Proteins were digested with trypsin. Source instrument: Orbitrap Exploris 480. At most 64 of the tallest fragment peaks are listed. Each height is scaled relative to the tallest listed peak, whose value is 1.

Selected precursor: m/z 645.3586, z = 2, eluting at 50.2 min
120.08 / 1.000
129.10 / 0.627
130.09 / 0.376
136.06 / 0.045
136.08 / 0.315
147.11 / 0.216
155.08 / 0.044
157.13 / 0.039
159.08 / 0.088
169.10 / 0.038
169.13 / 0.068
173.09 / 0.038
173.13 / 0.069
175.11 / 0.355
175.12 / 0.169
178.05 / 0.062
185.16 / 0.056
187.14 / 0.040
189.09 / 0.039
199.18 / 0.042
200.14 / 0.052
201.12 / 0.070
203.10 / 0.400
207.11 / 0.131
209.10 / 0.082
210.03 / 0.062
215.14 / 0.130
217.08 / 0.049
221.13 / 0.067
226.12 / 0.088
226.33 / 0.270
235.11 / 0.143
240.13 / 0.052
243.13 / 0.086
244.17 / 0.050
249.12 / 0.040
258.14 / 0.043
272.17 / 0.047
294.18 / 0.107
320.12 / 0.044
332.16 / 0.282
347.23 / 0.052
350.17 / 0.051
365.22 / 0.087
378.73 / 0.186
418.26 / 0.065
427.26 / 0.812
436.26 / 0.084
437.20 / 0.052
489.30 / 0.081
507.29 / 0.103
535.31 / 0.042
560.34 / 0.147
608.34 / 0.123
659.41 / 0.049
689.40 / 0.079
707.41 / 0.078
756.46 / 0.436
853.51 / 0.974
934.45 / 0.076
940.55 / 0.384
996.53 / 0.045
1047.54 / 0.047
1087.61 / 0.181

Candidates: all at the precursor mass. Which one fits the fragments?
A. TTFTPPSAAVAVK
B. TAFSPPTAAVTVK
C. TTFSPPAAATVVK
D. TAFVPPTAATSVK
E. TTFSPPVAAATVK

E, TTFSPPVAAATVK.

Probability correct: 0.99
Assigned peaks:
120.08,imm F
129.10,y1-H2O
130.09,y1-NH3
147.11,y1
155.08,internal AT-H2O
173.09,internal AT
173.13,internal TV-CO
175.11,a2
201.12,internal TV
203.10,b2
207.11,internal FS-CO
221.13,internal TF-CO
235.11,internal FS
249.12,internal TF
294.18,internal PPV
332.16,b3-H2O
347.23,y3
350.17,b3
365.22,internal PPVA
378.73,y8++
418.26,y4
427.26,y9++
436.26,internal PPVAA
437.20,b4
489.30,y5
507.29,internal PPVAAA
535.31,y11-H2O++
560.34,y6
659.41,y7
756.46,y8
853.51,y9
940.55,y10
1087.61,y11